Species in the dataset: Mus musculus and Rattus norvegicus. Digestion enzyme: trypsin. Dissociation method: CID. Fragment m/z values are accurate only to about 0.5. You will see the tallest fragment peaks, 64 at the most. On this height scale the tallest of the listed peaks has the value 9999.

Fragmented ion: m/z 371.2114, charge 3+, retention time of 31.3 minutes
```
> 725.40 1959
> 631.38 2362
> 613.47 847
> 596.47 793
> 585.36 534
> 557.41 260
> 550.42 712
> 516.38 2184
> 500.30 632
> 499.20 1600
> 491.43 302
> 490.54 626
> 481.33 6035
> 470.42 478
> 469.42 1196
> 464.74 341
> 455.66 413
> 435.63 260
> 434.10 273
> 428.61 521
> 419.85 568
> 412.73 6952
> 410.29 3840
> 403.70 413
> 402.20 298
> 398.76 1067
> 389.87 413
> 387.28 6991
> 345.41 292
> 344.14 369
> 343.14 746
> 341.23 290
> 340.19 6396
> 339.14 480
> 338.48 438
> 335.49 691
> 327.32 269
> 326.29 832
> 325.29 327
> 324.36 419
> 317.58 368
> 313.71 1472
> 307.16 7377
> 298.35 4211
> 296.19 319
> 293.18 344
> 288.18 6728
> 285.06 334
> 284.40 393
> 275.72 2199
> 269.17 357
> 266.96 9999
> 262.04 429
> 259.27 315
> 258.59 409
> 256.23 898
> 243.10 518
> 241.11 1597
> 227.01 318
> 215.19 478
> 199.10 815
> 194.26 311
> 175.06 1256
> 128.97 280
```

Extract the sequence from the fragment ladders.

Precursor record: m/z 371.2114 | charge 3+ | neutral mass 1110.612 Da.

For the y series, read from the C-terminus and start from water plus a proton (19.018):
y1 175.06: +156.04 = R
y2 288.18: +113.12 = L/I
y3 387.28: +99.10 = V
y4 516.38: +129.10 = E
y5 631.38: +115.00 = a gap consistent with D
Last y -> MH+ (whole peptide): 480.24 = a gap, not read here

The b series is read from the N-terminus and starts from a proton (1.007):
b2 256.23: +255.22 = a gap consistent with R + V
b4 410.29: +154.06 = a gap consistent with G + P
b5 481.33: +71.04 = A
b6 596.47: +115.14 = a gap consistent with D
b7 725.40: +128.93 = E
Remaining mass between the last b ion and MH+ - H2O: 368.21 = a gap, not read here

These steps get as far as [255.22 Da][154.06 Da]A[115.14 Da]EVLR, leaving the gaps open. I and L are not distinguished.

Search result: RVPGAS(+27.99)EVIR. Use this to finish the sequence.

The gap of 255.22 is RV, calculated 255.170.
The gap of 154.06 is PG, calculated 154.074.
The gap of 115.14 is S(+27.99), calculated 115.027.
Its calculated mass is 1110.615 Da, and the precursor gives 1110.612.

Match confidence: good
Interpreted peaks: [(175.06, "y(1)"), (288.18, "y(2)"), (387.28, "y(3)"), (516.38, "y(4)"), (631.38, "y(5)"), (256.23, "b(2)"), (410.29, "b(4)"), (481.33, "b(5)"), (241.11, "b(5)^2+"), (596.47, "b(6)"), (725.40, "b(7)"), (412.73, "b(8)^2+"), (469.42, "b(9)^2+ or y(9)-H2O^2+")]